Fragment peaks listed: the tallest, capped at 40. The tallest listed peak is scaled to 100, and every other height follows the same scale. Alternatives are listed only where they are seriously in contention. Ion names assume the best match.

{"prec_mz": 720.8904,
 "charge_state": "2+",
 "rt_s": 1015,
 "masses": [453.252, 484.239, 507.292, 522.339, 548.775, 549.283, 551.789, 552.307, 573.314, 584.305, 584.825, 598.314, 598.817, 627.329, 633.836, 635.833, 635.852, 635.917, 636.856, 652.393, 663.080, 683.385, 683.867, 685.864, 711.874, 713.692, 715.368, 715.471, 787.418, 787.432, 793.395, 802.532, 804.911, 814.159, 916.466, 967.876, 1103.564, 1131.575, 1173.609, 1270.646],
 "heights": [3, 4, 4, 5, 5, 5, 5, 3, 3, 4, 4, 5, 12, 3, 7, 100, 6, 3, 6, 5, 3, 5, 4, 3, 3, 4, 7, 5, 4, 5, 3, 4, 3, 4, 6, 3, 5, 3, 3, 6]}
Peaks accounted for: 484.239 internal PASVE | 507.292 b6-H2O+ | 551.789 y10++ | 552.307 b11++ | 627.329 y12-NH3++ | 633.836 b12++ | 635.833 y12++ | 711.874 precursor-H2O++ | 787.418 y7+ | 916.466 y8+ | 1173.609 y11+ | 1270.646 y12+
Match: AVPASVEHGRVYVG
Match probability: 0.99
PTMs: none
Calculated monoisotopic mass: 1439.7521 Da
Share of listed intensity explained: 54%
Bond coverage: 7 of 13
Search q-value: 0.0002
From protein: 3 beta-hydroxysteroid dehydrogenase type 7 (Hsd3b7, Q9EQC1)
Position in protein: 219-232
Taxon: Mus musculus
Precursor neutral mass: 1439.766 Da

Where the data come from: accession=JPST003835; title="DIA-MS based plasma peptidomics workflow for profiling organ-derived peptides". The sample was prepared from Mus musculus. Conditions of this sample: material: liver; extract: endogenous peptide extract. Data were acquired on peptides that had not been treated with a protease. Instrument: timsTOF HT.